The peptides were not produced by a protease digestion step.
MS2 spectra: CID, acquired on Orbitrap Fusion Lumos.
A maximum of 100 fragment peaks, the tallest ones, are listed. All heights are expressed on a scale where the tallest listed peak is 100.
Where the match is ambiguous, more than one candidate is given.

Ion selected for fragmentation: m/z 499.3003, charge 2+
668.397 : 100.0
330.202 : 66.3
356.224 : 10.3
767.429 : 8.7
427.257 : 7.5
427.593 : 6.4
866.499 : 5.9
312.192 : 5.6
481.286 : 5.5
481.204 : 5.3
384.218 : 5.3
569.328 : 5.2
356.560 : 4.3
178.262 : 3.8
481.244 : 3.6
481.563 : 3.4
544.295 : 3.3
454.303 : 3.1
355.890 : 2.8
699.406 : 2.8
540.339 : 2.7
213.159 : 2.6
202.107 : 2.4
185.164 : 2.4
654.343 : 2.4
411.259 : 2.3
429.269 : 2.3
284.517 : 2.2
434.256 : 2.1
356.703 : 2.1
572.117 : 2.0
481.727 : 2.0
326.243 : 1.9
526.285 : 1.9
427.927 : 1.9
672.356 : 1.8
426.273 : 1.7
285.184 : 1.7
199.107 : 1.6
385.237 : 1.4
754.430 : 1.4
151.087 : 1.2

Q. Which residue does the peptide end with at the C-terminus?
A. Leucine or isoleucine, symbol L/I.

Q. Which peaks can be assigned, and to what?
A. 185.16: a(2), 199.11: internal PT, 213.16: b(2), 312.19: y(3)-H2O, 326.24: b(3), 330.20: y(3), 411.26: y(4)-H2O, 429.27: y(4), 454.30: b(4), 526.29: y(5)-H2O, 544.30: y(5), 569.33: b(5), 654.34: y(6)-H2O, 668.40: b(6), 672.36: y(6), 767.43: y(7)-H2O, 866.50: b(8)

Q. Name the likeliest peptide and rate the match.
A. VLIQDVPTL (almost certain)

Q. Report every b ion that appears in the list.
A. b2, b3, b4, b5, b6 and b8.

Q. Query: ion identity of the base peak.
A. That peak, m/z 668.397, is b(6): the first 6 residues (VLIQDV), charge 1+.

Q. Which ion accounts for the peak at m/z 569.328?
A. The peak at m/z 569.328 is b(5): the first 5 residues (VLIQD), charge 1+.